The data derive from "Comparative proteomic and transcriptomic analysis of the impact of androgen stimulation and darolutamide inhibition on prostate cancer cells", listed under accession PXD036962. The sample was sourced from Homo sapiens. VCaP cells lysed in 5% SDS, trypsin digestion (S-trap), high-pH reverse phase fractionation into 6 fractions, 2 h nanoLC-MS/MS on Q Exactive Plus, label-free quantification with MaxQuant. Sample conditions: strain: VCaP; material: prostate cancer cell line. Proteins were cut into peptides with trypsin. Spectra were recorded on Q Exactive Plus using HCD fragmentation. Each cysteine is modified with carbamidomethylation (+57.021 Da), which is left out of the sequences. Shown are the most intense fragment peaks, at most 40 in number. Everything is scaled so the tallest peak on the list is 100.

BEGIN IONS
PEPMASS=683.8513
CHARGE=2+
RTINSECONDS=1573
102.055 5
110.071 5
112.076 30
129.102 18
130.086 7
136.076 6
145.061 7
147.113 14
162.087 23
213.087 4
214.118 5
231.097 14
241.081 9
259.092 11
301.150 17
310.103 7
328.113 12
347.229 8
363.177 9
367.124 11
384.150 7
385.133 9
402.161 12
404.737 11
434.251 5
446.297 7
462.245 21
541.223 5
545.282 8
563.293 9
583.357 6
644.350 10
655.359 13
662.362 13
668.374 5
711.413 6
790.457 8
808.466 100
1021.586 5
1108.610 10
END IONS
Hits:
* EESGK(+27.99)PGAHVTVK [strong]
PTMs: formylation on K5
Molecular formula: C58H95N17O21
Precursor error: -0.6 ppm
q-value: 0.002
From protein: Heterogeneous nuclear ribonucleoproteins A2/B1 (HNRNPA2B1, P22626)
Protein's organism: Homo sapiens
Neutral mass: 1365.688 Da
Order not shown by the fragments: G4-K5, G7-A8, T11-V12
Peak labels: y8 = 808.466, internal PGAHV = 462.245, y1-H2O = 129.102, internal SGK(+27.99) = 301.150, y1 = 147.113, a2 = 231.097, b3-H2O = 328.113, y8(2+) = 404.737, b2 = 259.092, y11 = 1108.610, b2-H2O = 241.081, internal PGAHVT = 563.293, b4-H2O = 385.133, internal PGAH = 363.177, y3 = 347.229, y8-H2O = 790.457, internal SG = 145.061, y1-NH3 = 130.086, y4 = 446.297, y7 = 711.413, y5 = 583.357, y10 = 1021.586, internal GK(+27.99) = 214.118, a1 = 102.055, H immonium = 110.071, b5-H2O = 541.223